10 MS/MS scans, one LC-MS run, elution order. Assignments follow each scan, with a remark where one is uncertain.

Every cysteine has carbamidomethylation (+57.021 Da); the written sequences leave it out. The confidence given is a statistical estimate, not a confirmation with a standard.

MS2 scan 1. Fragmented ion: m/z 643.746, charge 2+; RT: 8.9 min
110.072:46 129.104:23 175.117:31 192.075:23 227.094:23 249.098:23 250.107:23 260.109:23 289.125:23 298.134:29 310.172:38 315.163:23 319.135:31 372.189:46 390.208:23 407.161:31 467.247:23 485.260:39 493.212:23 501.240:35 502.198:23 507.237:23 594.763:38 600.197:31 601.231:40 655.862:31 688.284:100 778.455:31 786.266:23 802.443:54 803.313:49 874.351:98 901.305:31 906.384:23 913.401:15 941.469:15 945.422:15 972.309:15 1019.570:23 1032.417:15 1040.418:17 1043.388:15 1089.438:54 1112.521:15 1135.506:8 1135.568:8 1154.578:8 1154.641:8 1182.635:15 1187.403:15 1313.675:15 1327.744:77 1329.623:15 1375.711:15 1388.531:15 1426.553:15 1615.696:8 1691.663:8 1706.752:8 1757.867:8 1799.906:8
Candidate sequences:
1. VGSAADWS[Phospho]NHY, 99%
Ions assigned: 319.14: y2; 786.27: y5; 901.31: y6; 972.31: y7; 1187.40: y10; 315.16: b4; 501.24: b6; 502.20: y4-H3PO4; 688.28: y5-H3PO4; 803.31: y6-H3PO4; 874.35: y7-H3PO4; 1032.42: y9-H3PO4; 1089.44: y10-H3PO4; 129.10: a2; 594.76: parent-H3PO4++; 110.07: imm. H

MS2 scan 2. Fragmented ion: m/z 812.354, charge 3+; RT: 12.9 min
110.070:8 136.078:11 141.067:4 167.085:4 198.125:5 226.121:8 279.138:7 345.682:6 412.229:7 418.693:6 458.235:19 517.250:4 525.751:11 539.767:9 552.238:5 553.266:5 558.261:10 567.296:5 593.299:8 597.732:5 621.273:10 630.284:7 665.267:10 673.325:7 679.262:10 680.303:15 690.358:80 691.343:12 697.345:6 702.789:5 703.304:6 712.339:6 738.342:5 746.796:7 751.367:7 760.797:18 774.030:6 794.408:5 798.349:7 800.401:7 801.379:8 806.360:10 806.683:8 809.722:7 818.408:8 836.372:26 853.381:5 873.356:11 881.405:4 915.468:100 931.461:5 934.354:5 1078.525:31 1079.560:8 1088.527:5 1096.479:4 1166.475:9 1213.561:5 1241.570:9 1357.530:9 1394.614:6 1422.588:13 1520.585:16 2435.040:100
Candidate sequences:
1. HREEGASS[Phospho]PYYYPQPGTRYP, 65%
2. HREEGAS[Phospho]SPYYYPQPGTRYP, 25%
Same sequence; the site is what is uncertain.
Ions assigned under the best match: 279.14: y2; 593.30: y5; 690.36: y6; 345.68: y6++; 818.41: y7; 915.47: y8; 458.24: y8++; 1078.53: y9; 539.77: y9++; 1241.57: y10; 751.37: y12++; 680.30: b6; 934.35: b8; 597.73: b10++; 1357.53: b11; 679.26: b11++; 1520.59: b12; 760.80: b12++; 873.36: b14++; 673.33: y6-NH3; 800.40: y7-H2O; 801.38: y7-NH3; 836.37: b8-H3PO4; 418.69: b8-H3PO4++; 1096.48: b10-H3PO4; 630.28: b11-H3PO4++; 1422.59: b12-H3PO4; 806.36: parent-H2O+++; 806.68: parent-NH3+++; 2435.04: parent; 412.23: int PGTR; 110.07: imm. H; 136.08: imm. Y

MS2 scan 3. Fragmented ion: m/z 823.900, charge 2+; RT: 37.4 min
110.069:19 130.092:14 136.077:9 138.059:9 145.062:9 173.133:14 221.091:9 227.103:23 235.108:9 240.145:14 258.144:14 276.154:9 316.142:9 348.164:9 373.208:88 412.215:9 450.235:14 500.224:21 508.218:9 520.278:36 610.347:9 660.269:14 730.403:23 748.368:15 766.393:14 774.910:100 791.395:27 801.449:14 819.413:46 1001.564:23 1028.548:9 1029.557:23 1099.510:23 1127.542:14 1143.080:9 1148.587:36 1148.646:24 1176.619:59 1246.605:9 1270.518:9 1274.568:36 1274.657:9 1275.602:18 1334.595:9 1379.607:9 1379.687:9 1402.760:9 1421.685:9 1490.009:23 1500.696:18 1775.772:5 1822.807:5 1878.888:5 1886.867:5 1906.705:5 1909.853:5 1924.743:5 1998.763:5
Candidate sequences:
1. [Gln->pyro-Glu]-QRPVSQS[Phospho]APLFPEK, 50%
2. [Gln->pyro-Glu]-QRPVS[Phospho]QSAPLFPEK, 50%
Same sequence; the site is what is uncertain.
Ions assigned under the best match: 276.15: y2; 373.21: y3; 520.28: y4; 730.40: y6; 801.45: y7; 1379.69: y12; 1127.54: b10; 1274.57: b11; 1500.70: b13; 258.14: y2-H2O; 348.16: b3-NH3; 748.37: b7-H3PO4; 819.41: b8-H3PO4; 1029.56: b10-H3PO4; 1176.62: b11-H3PO4; 240.15: a2; 1246.61: a11; 774.91: parent-H3PO4++; 227.10: int PE

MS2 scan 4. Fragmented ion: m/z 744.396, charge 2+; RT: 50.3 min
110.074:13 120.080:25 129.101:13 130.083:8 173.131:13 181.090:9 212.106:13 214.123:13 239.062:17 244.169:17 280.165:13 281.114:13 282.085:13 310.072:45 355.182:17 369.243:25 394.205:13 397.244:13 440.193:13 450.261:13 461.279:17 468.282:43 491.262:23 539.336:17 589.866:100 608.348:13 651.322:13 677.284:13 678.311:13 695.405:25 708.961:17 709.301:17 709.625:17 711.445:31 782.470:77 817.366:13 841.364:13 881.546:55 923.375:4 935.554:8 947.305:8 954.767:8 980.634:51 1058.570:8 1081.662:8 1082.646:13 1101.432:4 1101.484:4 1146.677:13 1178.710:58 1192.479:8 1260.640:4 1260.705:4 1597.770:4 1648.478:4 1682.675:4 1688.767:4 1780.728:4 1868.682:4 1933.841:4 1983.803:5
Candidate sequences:
1. S[Phospho]AAPTVVAPSAVLPK, 90%
Ions assigned: 244.17: y2; 711.45: y7; 782.47: y8; 881.55: y9; 1081.66: y11; 1178.71: y12; 589.87: y12++; 129.10: y1-H2O; 212.11: b3-H3PO4; 608.35: b7-H3PO4; 282.09: a3; 695.41: parent-H3PO4++; 397.24: int PTVV; 468.28: int PTVVA

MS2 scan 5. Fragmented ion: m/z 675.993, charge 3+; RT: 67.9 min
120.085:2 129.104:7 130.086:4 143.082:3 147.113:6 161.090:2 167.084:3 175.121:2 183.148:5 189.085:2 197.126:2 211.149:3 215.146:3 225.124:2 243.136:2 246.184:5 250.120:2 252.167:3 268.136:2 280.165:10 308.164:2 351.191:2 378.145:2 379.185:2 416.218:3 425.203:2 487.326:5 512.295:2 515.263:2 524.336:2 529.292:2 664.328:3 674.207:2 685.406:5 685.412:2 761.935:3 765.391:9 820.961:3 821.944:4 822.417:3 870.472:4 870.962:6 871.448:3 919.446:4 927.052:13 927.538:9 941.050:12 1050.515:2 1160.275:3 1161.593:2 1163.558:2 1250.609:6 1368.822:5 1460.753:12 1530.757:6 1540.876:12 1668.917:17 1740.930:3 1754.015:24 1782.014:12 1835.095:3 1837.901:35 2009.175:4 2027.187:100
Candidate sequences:
1. STPLS[Phospho]PLAESYDGSPLRR, 90%
Ions assigned: 175.12: y1; 685.41: y6; 1050.52: y9; 1250.61: y11; 1460.75: y13; 1837.90: y16; 919.45: y16++; 189.09: b2; 524.34: y4-NH3; 765.39: y14-H3PO4++; 821.94: y15-H3PO4++; 870.47: y16-H3PO4++; 161.09: a2; 378.15: int PLS[Phospho]

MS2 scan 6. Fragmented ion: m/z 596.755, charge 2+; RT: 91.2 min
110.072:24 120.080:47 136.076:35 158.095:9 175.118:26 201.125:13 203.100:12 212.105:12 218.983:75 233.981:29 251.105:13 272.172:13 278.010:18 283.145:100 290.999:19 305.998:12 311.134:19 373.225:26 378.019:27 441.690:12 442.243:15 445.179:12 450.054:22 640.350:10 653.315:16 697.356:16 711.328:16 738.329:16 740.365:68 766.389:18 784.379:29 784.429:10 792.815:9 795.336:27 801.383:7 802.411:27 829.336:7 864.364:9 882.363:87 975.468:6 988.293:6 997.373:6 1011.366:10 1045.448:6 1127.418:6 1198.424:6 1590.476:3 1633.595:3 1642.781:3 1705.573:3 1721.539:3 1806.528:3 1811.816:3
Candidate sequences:
1. FYSGPTS[Phospho]PTR, 98%
Ions assigned: 175.12: y1; 373.23: y3; 738.33: y6; 795.34: y7; 882.36: y8; 441.69: y8++; 1045.45: y9; 311.13: b2; 158.10: y1-NH3; 442.24: y4-H3PO4; 640.35: y6-H3PO4; 697.36: y7-H3PO4; 784.38: y8-H3PO4; 864.36: y8-H2O; 283.15: a2; 251.11: int YS; 120.08: imm. F; 136.08: imm. Y

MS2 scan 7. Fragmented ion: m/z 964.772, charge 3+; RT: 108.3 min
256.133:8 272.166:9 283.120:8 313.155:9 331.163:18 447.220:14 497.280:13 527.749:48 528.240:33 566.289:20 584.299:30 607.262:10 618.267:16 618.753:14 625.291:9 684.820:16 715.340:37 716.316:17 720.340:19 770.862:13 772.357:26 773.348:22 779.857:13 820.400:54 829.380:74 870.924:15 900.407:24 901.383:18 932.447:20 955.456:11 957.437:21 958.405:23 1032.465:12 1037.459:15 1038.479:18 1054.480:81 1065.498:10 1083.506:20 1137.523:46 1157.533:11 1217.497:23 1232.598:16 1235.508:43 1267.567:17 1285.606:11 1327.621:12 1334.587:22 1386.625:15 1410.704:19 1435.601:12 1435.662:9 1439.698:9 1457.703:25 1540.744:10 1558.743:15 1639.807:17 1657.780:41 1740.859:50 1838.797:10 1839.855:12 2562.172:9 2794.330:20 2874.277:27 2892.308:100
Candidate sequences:
1. ATGTPGVGAQDGATTTATVT[Phospho]PGAGGPGNGQDK, 95%
Ions assigned: 447.22: y4; 715.34: y7; 772.36: y8; 829.38: y9; 900.41: y10; 957.44: y11; 1054.48: y12; 527.75: y12++; 1235.51: y13; 618.27: y13++; 1334.59: y14; 1435.60: y15; 2562.17: y28; 331.16: b4; 584.30: b7; 955.46: b11; 1083.51: b13; 1285.61: b15; 1386.63: b16; 1457.70: b17; 1558.74: b18; 1657.78: b19; 1838.80: b20; 1037.46: y12-NH3; 1137.52: y13-H3PO4; 1217.50: y13-H2O; 1839.86: y21-H3PO4; 1232.60: y28-H3PO4++; 313.16: b4-H2O; 566.29: b7-H2O; 1065.50: b13-H2O; 1267.57: b15-H2O; 1439.70: b17-H2O; 1540.74: b18-H2O; 1639.81: b19-H2O; 1740.86: b20-H3PO4; 2892.31: parent

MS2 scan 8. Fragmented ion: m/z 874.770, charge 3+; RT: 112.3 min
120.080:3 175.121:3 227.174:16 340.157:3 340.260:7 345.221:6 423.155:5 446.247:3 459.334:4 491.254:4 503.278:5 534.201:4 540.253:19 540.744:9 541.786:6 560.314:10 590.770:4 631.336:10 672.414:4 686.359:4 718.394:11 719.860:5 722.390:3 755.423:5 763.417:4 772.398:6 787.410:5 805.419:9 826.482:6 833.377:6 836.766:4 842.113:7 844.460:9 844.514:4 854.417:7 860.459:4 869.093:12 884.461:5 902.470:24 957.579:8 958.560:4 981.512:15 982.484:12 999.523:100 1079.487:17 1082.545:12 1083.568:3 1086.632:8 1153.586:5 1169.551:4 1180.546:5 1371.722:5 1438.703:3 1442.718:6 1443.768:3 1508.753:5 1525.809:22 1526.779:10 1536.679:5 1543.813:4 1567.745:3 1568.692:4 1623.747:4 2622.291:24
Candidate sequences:
1. LILFGGATALEGNNATPPS[Phospho]SAGSAGIR, 85%
2. LILFGGATALEGNNATPPSS[Phospho]AGSAGIR, 10%
Same sequence; the site is what is uncertain.
Ions assigned under the best match: 175.12: y1; 345.22: y3; 560.31: y6; 718.39: y8; 1079.49: y11; 540.25: y11++; 1180.55: y12; 590.77: y12++; 1536.68: y16; 833.38: y17++; 227.17: b2; 340.26: b3; 672.41: b7; 957.58: b10; 1086.63: b11; 1371.72: b14; 1543.81: b16; 787.41: y9-H3PO4; 884.46: y10-H3PO4; 981.51: y11-H3PO4; 491.25: y11-H3PO4++; 1082.55: y12-H3PO4; 541.79: y12-H3PO4++; 1153.59: y13-H3PO4; 1438.70: y16-H3PO4; 719.86: y16-H3PO4++; 1567.75: y17-H3PO4; 826.48: b9-H2O; 1525.81: b16-H2O; 1526.78: b16-NH3; 842.11: parent-H3PO4+++; 869.09: parent-NH3+++; 2622.29: parent; 120.08: imm. F

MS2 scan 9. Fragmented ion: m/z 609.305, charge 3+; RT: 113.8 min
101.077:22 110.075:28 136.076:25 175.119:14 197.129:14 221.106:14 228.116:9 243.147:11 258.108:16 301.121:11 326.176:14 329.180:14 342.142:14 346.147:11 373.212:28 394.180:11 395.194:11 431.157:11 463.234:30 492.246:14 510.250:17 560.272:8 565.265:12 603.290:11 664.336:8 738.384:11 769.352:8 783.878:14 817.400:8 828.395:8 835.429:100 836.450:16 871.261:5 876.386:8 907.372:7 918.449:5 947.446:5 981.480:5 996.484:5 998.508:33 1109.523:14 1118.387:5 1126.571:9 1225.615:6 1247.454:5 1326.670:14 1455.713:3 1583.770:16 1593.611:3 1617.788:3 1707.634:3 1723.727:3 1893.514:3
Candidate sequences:
1. ELQETVQYPVEHPEK, 99%
Ions assigned: 373.21: y3; 738.38: y6; 835.43: y7; 998.51: y8; 1126.57: y9; 1225.62: y10; 1326.67: y11; 1455.71: y12; 1583.77: y13; 828.40: b7; 981.48: y8-NH3; 1109.52: y9-NH3; 783.88: y13-NH3++; 603.29: parent-H2O+++; 197.13: int PV; 258.11: int QE; 329.18: int TVQ; 463.23: int PVEH; 492.25: int TVQY; 136.08: imm. Y

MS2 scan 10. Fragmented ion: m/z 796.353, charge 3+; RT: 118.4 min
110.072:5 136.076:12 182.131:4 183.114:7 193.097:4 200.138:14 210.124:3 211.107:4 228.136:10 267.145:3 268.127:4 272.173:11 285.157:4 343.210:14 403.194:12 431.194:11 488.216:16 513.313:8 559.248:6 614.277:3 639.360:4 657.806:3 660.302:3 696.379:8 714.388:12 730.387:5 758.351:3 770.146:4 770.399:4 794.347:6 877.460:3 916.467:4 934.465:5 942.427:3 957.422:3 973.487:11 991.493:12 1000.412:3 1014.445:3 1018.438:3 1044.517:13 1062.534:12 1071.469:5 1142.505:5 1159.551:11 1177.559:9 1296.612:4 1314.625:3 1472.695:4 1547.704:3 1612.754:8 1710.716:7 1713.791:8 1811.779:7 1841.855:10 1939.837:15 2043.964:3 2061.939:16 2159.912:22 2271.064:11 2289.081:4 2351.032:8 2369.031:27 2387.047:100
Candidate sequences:
1. QVGYGATGT[Phospho]GTHDAGGYGGSGIAPR, 65%
2. QVGYGATGTGTHDAGGYGGS[Phospho]GIAPR, 25%
Same sequence; the site is what is uncertain.
Ions assigned under the best match: 272.17: y2; 343.21: y3; 513.31: y5; 714.39: y8; 877.46: y9; 934.47: y10; 991.49: y11; 1062.53: y12; 1177.56: y13; 1314.63: y14; 657.81: y14++; 1472.70: y16; 1710.72: y18; 1811.78: y19; 1939.84: y21; 2159.91: y23; 228.14: b2; 285.16: b3; 639.36: y7-H2O; 696.38: y8-H2O; 916.47: y10-H2O; 973.49: y11-H2O; 1044.52: y12-H2O; 1159.55: y13-H2O; 1296.61: y14-H2O; 1612.75: y18-H3PO4; 1713.79: y19-H3PO4; 1841.86: y21-H3PO4; 2061.94: y23-H3PO4; 1071.47: y23-H2O++; 210.12: b2-H2O; 211.11: b2-NH3; 267.15: b3-H2O; 268.13: b3-NH3; 431.19: b4-NH3; 488.22: b5-NH3; 559.25: b6-NH3; 660.30: b7-NH3; 614.28: b13-H3PO4++; 200.14: a2; 2387.05: parent; 110.07: imm. H; 136.08: imm. Y

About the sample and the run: Experimental condition: organism: Hordeum vulgare; strain: Golden Promise; material: embryo; extract: phosphopeptide enrichment (HAMMOC, titania). Proteins were subjected to digestion with trypsin. Instrument | TripleTOF 5600.